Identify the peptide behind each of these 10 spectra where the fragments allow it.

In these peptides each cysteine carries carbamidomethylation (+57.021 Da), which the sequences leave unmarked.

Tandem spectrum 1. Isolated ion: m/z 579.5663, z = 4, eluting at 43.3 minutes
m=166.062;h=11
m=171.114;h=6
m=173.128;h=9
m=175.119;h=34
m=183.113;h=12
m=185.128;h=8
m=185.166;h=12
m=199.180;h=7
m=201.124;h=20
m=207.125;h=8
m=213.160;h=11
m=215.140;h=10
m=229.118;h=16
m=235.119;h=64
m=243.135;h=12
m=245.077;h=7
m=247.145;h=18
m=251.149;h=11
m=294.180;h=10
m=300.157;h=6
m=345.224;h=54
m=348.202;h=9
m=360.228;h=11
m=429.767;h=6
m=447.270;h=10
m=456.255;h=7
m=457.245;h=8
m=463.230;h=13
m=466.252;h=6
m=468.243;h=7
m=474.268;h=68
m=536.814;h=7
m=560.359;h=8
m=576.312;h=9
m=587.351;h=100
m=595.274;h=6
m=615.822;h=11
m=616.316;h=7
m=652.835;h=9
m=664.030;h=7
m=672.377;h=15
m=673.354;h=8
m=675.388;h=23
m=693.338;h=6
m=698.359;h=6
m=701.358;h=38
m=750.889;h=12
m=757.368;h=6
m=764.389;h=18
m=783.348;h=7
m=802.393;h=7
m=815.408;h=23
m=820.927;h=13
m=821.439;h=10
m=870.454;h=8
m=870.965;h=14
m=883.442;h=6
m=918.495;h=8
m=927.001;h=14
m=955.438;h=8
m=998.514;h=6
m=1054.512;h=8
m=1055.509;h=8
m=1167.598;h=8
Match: LDAFLVLEQLRCNGVLEGIR, 0.90
Peak identities:
175.119  y1
201.124  a2
229.118  b2
294.180  y5^2
300.157  b3
345.224  y3
360.228  internal-FLV
456.255  y4-18
457.245  y4-17
474.268  y4
587.351  y5

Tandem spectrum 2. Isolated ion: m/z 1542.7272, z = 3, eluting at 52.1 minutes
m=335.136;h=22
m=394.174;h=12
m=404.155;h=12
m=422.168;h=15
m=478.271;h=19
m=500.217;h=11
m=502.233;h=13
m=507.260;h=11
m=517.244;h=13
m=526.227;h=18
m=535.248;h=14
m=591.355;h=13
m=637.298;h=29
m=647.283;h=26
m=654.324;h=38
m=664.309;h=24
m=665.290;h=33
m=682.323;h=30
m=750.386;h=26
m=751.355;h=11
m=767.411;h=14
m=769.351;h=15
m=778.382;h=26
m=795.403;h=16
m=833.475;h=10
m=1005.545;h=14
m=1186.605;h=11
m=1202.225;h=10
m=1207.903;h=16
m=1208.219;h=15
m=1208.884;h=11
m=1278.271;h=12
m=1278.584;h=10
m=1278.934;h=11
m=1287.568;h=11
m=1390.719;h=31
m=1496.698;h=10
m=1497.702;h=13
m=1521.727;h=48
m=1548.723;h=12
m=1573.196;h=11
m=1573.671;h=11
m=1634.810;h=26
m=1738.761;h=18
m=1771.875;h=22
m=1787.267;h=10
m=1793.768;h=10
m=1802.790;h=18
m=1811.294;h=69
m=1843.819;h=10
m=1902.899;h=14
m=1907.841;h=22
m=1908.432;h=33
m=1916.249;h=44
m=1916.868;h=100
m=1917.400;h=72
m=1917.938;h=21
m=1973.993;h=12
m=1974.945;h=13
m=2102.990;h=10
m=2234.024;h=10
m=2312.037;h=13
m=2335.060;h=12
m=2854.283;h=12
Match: FLSNGYIPIPGQQDKDNFQETMEAMHIMGFSHEEILSMLK, 0.90
Peak identities:
478.271  y4
502.233  b5-17
591.355  y5
654.324  a6
664.309  b6-18
665.290  b6-17
682.323  b6
778.382  b7-17
795.403  b7
833.475  y7
1005.545  b9
1186.605  y10
1287.568  y22-18^2
1390.719  y12
1496.698  b26^2
1521.727  y13
1548.723  y26^2
1634.810  y14
1771.875  y15
1802.790  y31-17^2
1811.294  y31^2
1902.899  y16
1907.841  y33-17^2
1973.993  y17
2102.990  y18
2234.024  y19
2335.060  y20

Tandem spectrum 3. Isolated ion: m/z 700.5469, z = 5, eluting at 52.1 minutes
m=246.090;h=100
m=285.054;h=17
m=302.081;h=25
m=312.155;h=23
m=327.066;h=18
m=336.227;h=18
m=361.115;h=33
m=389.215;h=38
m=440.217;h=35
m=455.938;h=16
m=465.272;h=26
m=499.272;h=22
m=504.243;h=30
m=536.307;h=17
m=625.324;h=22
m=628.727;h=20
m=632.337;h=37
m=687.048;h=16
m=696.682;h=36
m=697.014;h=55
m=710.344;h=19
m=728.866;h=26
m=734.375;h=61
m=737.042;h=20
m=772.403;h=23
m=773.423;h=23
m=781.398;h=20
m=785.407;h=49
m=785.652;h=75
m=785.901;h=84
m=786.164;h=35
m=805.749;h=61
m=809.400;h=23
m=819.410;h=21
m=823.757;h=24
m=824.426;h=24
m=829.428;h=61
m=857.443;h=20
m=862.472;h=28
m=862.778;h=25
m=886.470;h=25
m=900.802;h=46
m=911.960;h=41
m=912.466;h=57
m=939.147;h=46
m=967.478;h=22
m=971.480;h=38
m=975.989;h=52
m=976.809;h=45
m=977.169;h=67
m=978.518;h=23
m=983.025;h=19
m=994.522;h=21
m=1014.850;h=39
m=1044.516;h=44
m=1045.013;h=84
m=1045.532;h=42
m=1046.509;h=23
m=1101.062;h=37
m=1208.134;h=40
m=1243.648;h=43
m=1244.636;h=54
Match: NMDPLNDNVATLLHQSSDRFVAELWKDVDR, 0.90
Peak identities:
246.090  b2
361.115  b3
389.215  y3
440.217  internal-DPLN
504.243  y4
632.337  y5
696.682  y17^3
697.014  y17^3 13C
734.375  y18^3
805.749  y20^3
829.428  y21^3
911.960  y15^2
912.466  y15^2 13C
967.478  y16-17^2
975.989  y16^2
1044.516  y17^2
1045.013  y17^2 13C
1101.062  y18^2
1208.134  y20^2
1243.648  y21^2

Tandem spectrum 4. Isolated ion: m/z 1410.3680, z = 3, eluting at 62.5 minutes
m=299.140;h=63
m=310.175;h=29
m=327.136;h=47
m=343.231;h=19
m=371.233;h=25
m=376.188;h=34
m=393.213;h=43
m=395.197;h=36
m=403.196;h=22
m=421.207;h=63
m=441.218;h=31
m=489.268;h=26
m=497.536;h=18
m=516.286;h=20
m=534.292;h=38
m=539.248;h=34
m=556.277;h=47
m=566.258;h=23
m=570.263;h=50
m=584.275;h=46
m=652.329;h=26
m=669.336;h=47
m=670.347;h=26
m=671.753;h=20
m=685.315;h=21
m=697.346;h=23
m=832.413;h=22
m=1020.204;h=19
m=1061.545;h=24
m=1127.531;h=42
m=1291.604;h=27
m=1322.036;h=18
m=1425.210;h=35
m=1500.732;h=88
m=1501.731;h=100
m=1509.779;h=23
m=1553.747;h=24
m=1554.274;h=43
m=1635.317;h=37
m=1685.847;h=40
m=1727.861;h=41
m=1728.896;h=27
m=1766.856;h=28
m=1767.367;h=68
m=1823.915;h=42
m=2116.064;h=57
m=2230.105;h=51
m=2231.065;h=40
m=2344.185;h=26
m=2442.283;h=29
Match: YYSGLIYTYSGLFCVVINPYKNLPIYSEEIVEMYK, 0.90
Peak identities:
299.140  a2
310.175  y2
327.136  b2
371.233  internal-SGLI
421.207  internal-YSGL
441.218  y3
556.277  a5
566.258  b5-18
570.263  y4
584.275  b5
669.336  y5
697.346  b6
1127.531  y9
1500.732  y12
1501.731  y12 13C
1509.779  y25^2
1727.861  y14
1766.856  y29^2
1767.367  y29^2 13C
2116.064  y17
2230.105  y18
2442.283  y20

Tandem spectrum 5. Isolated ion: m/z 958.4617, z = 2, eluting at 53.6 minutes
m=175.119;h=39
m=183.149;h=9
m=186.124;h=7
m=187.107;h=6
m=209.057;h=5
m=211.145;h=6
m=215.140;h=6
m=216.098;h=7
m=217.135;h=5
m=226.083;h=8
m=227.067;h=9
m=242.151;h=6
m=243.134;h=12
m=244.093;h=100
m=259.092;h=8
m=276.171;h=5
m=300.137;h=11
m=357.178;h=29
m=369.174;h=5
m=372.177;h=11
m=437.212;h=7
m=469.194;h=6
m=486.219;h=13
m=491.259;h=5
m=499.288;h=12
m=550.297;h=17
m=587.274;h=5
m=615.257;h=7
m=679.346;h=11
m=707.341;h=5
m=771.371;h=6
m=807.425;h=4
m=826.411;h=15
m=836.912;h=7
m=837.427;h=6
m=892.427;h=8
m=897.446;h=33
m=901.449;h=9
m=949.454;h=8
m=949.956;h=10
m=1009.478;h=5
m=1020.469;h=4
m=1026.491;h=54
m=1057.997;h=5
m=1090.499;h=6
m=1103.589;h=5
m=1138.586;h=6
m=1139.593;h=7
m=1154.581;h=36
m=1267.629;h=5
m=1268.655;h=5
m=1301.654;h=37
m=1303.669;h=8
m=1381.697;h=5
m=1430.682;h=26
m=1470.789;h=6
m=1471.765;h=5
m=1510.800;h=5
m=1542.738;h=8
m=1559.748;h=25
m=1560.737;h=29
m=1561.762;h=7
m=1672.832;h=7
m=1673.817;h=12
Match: DQLEEFKEAFELFDR, 0.99
Peak identities:
175.119  y1
215.140  internal-LE-28
216.098  a2
226.083  b2-18
227.067  b2-17
242.151  internal-QL
243.134  internal-LE
244.093  b2
259.092  internal-EE
276.171  internal-FK
357.178  b3
372.177  internal-LEE
437.212  y3
469.194  b4-17
486.219  b4
550.297  y4
615.257  b5
679.346  y5
707.341  y11-17^2
771.371  y12-18^2
826.411  y6
836.912  y13^2
892.427  y14-17^2
897.446  y7
949.454  p-18^2
949.956  p-17^2
1009.478  y8-17
1026.491  y8
1090.499  b9
1154.581  y9
1301.654  y10
1430.682  y11
1559.748  y12
1672.832  y13

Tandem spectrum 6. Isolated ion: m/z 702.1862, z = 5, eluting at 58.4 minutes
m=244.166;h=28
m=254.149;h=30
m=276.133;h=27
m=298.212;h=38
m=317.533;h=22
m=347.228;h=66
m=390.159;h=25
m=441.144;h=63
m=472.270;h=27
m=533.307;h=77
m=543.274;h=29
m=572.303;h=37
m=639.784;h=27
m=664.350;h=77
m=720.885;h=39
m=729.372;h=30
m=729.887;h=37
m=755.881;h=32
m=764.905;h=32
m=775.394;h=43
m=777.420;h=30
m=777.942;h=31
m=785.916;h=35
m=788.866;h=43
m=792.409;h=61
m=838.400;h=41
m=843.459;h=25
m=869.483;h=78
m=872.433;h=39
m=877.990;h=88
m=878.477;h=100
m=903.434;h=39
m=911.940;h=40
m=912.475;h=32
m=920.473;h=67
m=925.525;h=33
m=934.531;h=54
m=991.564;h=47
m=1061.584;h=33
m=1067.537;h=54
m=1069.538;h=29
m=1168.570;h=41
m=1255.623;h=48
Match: IIAPPERKYSVWIGGSILASLSTFQQMWISK, 0.90
Peak identities:
276.133  internal-FQ
298.212  b3
347.228  y3
533.307  y4
664.350  y5
775.394  y6-17
792.409  y6
869.483  b16-17^2
877.990  b16^2
903.434  y7-17
920.473  y7
925.525  b17-18^2
934.531  b17^2
1061.584  b20-17^2
1067.537  y8
1168.570  y9
1255.623  y10

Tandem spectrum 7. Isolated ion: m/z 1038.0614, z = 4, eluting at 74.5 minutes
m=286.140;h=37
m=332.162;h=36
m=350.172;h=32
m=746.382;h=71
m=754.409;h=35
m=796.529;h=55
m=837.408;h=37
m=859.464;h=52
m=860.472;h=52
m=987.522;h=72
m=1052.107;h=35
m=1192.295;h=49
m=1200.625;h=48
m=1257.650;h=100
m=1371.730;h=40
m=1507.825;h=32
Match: TFTLLGFKEDFQMDVFKILAAILHLGNVQITAVGNER, 0.60
Peak identities:
332.162  b3-18
350.172  b3
746.382  y7
754.409  y14^2
837.408  b14^2
859.464  y8
860.472  y8 13C
987.522  y9
1200.625  y11
1257.650  y12
1507.825  y14

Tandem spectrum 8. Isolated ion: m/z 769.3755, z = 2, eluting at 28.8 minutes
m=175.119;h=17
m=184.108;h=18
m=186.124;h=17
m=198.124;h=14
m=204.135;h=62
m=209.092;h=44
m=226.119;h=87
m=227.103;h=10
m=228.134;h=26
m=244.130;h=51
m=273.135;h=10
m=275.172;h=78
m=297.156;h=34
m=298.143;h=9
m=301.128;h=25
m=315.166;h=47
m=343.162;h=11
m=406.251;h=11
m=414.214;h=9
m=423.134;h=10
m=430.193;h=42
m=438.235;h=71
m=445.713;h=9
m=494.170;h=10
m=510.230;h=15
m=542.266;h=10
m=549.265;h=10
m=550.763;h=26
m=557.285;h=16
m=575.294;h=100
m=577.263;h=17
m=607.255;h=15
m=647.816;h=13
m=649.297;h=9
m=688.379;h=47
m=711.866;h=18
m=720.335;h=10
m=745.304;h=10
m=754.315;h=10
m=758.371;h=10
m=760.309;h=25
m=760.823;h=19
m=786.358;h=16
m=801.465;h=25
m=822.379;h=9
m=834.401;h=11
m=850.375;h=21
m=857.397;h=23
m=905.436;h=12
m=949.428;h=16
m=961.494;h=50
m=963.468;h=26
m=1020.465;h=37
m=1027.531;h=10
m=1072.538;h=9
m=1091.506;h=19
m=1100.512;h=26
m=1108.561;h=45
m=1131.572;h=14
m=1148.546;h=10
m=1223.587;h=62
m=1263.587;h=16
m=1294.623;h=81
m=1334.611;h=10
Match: DKADFCIIHYAGK, 0.99
Peak identities:
186.124  y2-18
204.135  y2
226.119  b2-18
227.103  b2-17
244.130  b2
273.135  internal-HY-28
275.172  y3
297.156  b3-18
298.143  b3-17
301.128  internal-HY
315.166  b3
414.214  internal-IHY
423.134  internal-DFC
430.193  b4
438.235  y4
494.170  internal-ADFC
549.265  a5
550.763  b9^2
575.294  y5
577.263  b5
647.816  y11^2
688.379  y6
711.866  y12^2
801.465  y7
822.379  a7
850.375  b7
961.494  y8
963.468  b8
1100.512  b9
1108.561  y9
1223.587  y10
1263.587  b10
1294.623  y11
1334.611  b11

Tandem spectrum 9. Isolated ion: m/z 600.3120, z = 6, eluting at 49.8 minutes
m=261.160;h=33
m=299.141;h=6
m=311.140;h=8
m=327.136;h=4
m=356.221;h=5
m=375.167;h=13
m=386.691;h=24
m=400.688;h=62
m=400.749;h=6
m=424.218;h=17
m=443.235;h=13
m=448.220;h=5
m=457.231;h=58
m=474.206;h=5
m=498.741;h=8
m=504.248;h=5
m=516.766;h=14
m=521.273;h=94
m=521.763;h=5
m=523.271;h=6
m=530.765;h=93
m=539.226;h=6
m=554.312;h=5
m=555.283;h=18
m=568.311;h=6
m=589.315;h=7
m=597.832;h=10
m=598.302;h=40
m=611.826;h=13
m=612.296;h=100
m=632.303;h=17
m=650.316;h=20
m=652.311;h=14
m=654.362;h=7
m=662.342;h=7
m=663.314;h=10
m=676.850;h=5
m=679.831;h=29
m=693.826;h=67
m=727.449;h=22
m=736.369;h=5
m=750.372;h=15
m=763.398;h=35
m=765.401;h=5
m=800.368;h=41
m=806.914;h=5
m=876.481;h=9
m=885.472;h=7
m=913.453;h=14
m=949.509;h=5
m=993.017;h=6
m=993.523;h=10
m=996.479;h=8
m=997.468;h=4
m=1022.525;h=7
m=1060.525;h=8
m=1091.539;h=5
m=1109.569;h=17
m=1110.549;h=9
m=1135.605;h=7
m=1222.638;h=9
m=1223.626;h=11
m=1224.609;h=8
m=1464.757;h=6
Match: EERTFHIFYYLLSGAGEHLKTDLLLEPYNK, 0.99
Peak identities:
261.160  y2
299.141  internal-YY-28
311.140  internal-FY
327.136  internal-YY
356.221  internal-LLE
375.167  internal-PYN
400.688  b6^2
424.218  y3
448.220  b7-18^2
457.231  b7^2
474.206  internal-FYY
504.248  y4-17
521.273  y4
521.763  b8-18^2
530.765  b8^2
612.296  b9^2
632.303  y5-18
650.316  y5
662.342  y18^3
663.314  b5
693.826  b10^2
750.372  b11^2
763.398  y6
800.368  b6
806.914  b12^2
876.481  y7
885.472  y15^2
913.453  b7
949.509  y17^2
993.017  y18^2
993.523  y18^2 13C
1060.525  b8

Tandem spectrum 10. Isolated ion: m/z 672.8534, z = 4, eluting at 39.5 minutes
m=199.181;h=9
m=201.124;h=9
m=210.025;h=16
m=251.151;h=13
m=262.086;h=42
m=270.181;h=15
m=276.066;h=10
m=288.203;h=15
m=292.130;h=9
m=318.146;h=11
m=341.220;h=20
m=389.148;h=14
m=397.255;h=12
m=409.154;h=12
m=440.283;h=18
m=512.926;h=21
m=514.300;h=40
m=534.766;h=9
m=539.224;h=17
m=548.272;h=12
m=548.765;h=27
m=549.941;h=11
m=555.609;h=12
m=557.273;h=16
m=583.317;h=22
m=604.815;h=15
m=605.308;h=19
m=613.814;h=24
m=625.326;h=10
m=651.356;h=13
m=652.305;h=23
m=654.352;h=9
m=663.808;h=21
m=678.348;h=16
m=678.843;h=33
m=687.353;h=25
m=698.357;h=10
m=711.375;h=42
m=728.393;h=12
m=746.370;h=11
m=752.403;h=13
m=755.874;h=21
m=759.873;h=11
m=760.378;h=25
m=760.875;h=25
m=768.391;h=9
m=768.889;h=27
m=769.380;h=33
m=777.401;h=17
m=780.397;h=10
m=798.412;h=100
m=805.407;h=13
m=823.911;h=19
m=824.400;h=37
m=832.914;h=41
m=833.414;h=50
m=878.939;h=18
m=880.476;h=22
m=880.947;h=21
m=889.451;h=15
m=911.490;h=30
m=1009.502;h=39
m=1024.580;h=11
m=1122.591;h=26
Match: QAKDERTFHIFYQLLSGAGEHLK, 0.99
Peak identities:
201.124  internal-LS
251.151  internal-HI
292.130  internal-YQ
397.255  y3
512.926  b12^3
548.272  b9-18^2
548.765  b9-17^2
555.609  b13^3
557.273  b9^2
583.317  y5
604.815  b10-18^2
605.308  b10-17^2
613.814  b10^2
654.352  y6
678.348  b11-18^2
678.843  b11-17^2
687.353  b11^2
711.375  y7
759.873  b12-18^2
760.378  b12-17^2
760.875  b12-17^2 13C
768.889  b12^2
780.397  y8-18
798.412  y8
823.911  b13-18^2
824.400  b13-17^2
832.914  b13^2
833.414  b13^2 13C
880.947  b14-17^2
889.451  b14^2
911.490  y9
1009.502  b17-17^2
1024.580  y10

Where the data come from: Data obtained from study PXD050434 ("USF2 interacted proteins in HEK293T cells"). The biological material was derived from Homo sapiens. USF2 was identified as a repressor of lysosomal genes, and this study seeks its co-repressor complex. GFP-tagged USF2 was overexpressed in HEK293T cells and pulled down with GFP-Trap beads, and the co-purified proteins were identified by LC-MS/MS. Sample conditions: strain: HEK293T; material: cells; genotype: overexpression of GFP-USF2; treatment: GFP-Trap pull-down (bait GFP-USF2); extract: GFP-Trap eluate. The peptides come from proteins digested with trypsin. Fragmentation was carried out by HCD, with Orbitrap Exploris 240 as the instrument.